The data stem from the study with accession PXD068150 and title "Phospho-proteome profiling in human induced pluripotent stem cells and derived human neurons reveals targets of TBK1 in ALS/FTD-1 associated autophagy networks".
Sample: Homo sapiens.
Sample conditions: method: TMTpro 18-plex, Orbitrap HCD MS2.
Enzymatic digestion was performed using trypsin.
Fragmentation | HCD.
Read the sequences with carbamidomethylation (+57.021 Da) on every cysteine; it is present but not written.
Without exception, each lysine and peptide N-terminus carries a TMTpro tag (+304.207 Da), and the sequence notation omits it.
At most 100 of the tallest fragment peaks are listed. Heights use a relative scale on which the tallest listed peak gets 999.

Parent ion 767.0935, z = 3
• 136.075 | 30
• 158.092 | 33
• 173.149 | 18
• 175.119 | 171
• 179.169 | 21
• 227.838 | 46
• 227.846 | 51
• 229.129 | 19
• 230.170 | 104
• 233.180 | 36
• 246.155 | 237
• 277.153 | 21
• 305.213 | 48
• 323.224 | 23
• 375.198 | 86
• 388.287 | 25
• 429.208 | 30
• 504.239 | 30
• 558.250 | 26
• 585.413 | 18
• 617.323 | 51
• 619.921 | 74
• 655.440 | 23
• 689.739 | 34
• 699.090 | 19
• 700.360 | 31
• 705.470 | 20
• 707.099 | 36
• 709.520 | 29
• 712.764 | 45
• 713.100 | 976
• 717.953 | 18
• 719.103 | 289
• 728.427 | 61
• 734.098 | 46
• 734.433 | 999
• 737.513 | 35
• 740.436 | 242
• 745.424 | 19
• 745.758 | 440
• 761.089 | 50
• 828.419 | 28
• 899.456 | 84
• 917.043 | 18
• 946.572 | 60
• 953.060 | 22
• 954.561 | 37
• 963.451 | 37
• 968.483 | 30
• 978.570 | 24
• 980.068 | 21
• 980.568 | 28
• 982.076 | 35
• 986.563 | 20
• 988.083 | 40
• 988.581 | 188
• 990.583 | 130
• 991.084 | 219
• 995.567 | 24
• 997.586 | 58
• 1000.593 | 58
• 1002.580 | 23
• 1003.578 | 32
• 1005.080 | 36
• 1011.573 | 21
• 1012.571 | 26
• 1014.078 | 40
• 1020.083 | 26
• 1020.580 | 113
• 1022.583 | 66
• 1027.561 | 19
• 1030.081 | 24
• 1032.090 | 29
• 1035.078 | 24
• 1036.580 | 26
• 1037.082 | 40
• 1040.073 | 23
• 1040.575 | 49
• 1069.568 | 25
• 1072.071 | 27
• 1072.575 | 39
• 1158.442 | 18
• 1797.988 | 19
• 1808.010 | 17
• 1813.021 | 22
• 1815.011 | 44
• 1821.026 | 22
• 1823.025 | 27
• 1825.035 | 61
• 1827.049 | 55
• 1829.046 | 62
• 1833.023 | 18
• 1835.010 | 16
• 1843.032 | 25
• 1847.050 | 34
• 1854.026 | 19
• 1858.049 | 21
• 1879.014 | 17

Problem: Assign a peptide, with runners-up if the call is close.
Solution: KKS(ph)AQM(ox)LEEAR
Certainty: secure

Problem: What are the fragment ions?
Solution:
734.433: parent-H3PO4^3
745.758: parent-CH4SO^3
246.155: y2
175.119: y1
375.198: y3
899.456: y8-CH4SO
619.921: b3-H3PO4^2
617.323: y5
761.089: parent-H2O^3
305.213: tag ion
963.451: y8
737.513: b1
158.092: y1-NH3
700.360: y6-CH4SO
504.239: y4
709.520: a1
828.419: y7-CH4SO
978.570: b9-H3PO4^2
655.440: b4-H3PO4^2
229.129: y2-NH3
1027.561: b9^2
585.413: b2^2

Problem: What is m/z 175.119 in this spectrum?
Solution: m/z 175.119, ion y1, the last residue (R), charge 1+.